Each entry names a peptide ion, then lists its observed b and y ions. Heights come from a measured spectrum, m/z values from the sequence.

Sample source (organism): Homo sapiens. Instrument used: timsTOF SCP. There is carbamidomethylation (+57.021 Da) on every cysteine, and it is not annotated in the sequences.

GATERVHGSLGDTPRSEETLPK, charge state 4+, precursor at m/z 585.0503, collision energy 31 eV
244.1656:73 "y2"
359.1561:24 "b4"
376.1959:68 "b7(2+)"
404.7067:64 "b8(2+)"
448.2227:77 "b9(2+)"
480.2614:54 "y8(2+)"
515.2573:42 "b5"
579.3117:100 "y10(2+)"
590.7889:75 "b12(2+)"
641.3127:30 "b13(2+)"
665.3359:42 "y12(2+)"
765.3939:13 "y14(2+)"
793.9047:55 "y15(2+)"
862.4341:58 "y16(2+)"
940.4483:5 "b18(2+)"
990.9721:49 "b19(2+)"

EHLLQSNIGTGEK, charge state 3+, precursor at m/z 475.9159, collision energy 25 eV
267.1088:73 "b2"
311.1714:78 "b5(2+)"
380.1928:63 "b3"
491.2460:100 "y5"
493.2769:52 "b4"
604.3301:87 "y6"
621.3355:83 "b5"
718.3730:46 "y7"
805.4050:58 "y8"
822.4105:80 "b7"
1150.5851:8 "b11"

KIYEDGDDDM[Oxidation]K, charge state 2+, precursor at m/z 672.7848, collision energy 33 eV
147.1128:8 "y1"
405.2496:54 "b3"
524.2021:75 "y4"
534.2922:32 "b4"
639.2290:43 "y5"
649.3192:48 "b5"
696.2505:68 "y6"
706.3406:25 "b6"
811.2775:56 "y7"
821.3676:54 "b7"
936.3945:100 "b8"
1051.4215:41 "b9"
1216.4674:31 "y10"